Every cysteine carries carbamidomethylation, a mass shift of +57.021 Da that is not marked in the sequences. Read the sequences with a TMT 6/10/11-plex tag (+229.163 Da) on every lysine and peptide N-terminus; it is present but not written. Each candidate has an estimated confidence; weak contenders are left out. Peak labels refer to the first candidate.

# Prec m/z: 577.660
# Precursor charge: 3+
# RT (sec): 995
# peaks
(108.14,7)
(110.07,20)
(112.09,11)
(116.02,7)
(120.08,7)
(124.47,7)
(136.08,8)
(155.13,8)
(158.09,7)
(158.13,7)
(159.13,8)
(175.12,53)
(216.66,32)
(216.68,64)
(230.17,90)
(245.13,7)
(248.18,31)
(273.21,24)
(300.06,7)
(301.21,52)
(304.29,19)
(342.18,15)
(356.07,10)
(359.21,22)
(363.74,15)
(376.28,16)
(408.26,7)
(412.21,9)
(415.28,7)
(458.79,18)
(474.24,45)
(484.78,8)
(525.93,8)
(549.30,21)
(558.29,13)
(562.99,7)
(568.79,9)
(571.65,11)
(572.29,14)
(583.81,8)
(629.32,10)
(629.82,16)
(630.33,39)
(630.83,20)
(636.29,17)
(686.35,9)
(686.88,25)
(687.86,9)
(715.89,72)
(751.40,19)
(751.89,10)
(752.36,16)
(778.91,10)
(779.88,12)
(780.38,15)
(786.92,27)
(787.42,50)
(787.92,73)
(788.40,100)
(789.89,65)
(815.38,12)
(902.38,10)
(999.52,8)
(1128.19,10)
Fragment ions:
| m/z | ion |
|---|---|
| 175.12 | y1 |
| 359.21 | y3 |
| 408.26 | y5^2 |
| 458.79 | y6^2 |
| 715.89 | y10^2 |
| 301.21 | b1 |
| 558.29 | b3 |
| 686.35 | b4 |
| 815.38 | b5 |
| 686.88 | b8^2 |
| 158.09 | y1-NH3 |
| 245.13 | y2-NH3 |
| 342.18 | y3-NH3 |
| 273.21 | a1 |
| 571.65 | p-H2O^3 |
| 112.09 | imm(R-NH3) |
| 230.17 | intact tag |
Best match: APCQETVKPSR, confident, 99%
Modified residues: only the fixed ones | Chemical formula: C68[13C]8H129N19[15N]2O22S | Calculated monoisotopic mass: 1729.9551 Da | Bond coverage: 7 of 10 | Protein's organism: Rattus norvegicus | Precursor neutral mass: 1729.958 Da | Order taken from the database: P2-C3, V7-K8, P9-S10

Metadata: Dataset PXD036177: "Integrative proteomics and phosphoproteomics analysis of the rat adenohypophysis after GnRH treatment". Biological source: Rattus norvegicus. Proteins were proteolysed with trypsin. Fragmentation was carried out by HCD, with Q Exactive HF as the instrument.